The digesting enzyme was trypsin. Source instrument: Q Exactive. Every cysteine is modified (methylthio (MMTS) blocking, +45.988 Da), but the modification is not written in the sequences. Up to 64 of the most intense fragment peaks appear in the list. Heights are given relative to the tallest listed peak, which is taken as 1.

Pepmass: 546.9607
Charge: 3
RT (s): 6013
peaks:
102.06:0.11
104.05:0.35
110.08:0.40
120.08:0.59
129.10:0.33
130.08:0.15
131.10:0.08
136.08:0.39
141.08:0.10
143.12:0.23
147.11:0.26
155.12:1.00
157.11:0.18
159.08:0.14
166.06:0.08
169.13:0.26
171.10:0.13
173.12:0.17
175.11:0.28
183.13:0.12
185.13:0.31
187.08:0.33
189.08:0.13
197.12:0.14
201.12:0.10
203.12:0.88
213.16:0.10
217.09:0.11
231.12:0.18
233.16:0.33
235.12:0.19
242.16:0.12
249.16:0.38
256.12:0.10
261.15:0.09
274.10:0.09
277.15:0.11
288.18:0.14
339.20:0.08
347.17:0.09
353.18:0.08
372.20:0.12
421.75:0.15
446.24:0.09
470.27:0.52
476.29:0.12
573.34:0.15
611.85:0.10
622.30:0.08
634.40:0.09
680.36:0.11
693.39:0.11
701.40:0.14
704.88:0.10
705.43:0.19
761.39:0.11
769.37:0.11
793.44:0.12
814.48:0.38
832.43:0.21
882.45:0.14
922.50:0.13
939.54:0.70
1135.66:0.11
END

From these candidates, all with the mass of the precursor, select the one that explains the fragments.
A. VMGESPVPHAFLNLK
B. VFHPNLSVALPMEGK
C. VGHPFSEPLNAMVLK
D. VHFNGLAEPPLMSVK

It is A, VMGESPVPHAFLNLK.

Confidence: near certain, 99%
Fragment annotation: {"147.11": "y(1)", "705.43": "y(6)", "421.75": "y(7)++", "939.54": "y(8)", "470.27": "y(8)++", "1135.66": "y(10)", "611.85": "y(11)++", "704.88": "y(13)++", "231.12": "b(2)", "129.10": "y(1)-H2O", "761.39": "y(14)-H2O++", "203.12": "a(2)", "274.10": "int GES", "446.24": "int AFLN", "102.06": "Imm-E", "104.05": "Imm-M", "120.08": "Imm-F"}